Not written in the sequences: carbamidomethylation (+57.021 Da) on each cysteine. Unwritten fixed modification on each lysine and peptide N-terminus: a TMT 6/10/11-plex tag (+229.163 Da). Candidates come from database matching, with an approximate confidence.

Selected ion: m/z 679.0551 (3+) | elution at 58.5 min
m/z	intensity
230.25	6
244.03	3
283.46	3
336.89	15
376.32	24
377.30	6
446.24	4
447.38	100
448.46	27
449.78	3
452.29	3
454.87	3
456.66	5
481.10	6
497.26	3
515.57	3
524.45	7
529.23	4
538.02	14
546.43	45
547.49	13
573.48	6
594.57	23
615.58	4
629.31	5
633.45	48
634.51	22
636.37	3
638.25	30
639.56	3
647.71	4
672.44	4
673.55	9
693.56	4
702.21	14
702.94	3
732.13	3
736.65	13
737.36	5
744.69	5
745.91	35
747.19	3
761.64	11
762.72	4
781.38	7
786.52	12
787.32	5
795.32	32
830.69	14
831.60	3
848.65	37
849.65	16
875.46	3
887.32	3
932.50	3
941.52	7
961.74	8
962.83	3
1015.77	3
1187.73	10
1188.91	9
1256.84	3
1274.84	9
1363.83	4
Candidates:
#1 RGNN(deam)TTSLLSQSVAK, 70%
#2 RGN(deam)NTTSLLSQSVAK, 30%
These differ only in where the modification sits.
Protein: Cytochrome b-c1 complex subunit 2, mitochondrial (Uqcrc2, Q9DB77)
Precursor neutral mass: 2034.143 Da
Peak annotations (best match):
* 336.89 = b4^2
* 376.32 = y1
* 377.30 = y1 M+1
* 447.38 = y2
* 448.46 = y2 M+1
* 538.02 = b8^2 or y8^2
* 546.43 = y3
* 547.49 = y3 M+1
* 594.57 = b9^2
* 615.58 = y4-H2O
* 633.45 = y4
* 634.51 = y4 M+1
* 638.25 = b10^2
* 672.44 = b4
* 702.21 = b11^2
* 736.65 = b12-H2O^2
* 761.64 = y5
* 762.72 = y5 M+1
* 795.32 = b13^2
* 830.69 = b14^2
* 848.65 = y6
* 849.65 = y6 M+1
* 1187.73 = b9
* 1188.91 = b9 M+1
* 1256.84 = b10-H2O
* 1274.84 = b10
* 1363.83 = y11

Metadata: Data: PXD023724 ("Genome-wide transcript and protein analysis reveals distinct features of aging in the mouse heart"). Sampled organism(s): Mus musculus. Whole hearts lysed in SDS buffer, reduced/alkylated, methanol/chloroform precipitated, Lys-C/trypsin digested, TMT 10-plex labelled, basic reversed-phase fractionated into 24 fractions, LC-MS/MS on Orbitrap Fusion. Recorded for this sample: strain: Diversity Outbred; material: heart; mixed in run: 10 mice of ages 6, 12 and 18 months, both sexes. For digestion, trypsin was used. Setup: Orbitrap Fusion, CID. Fragment tolerance: 0.5 m/z.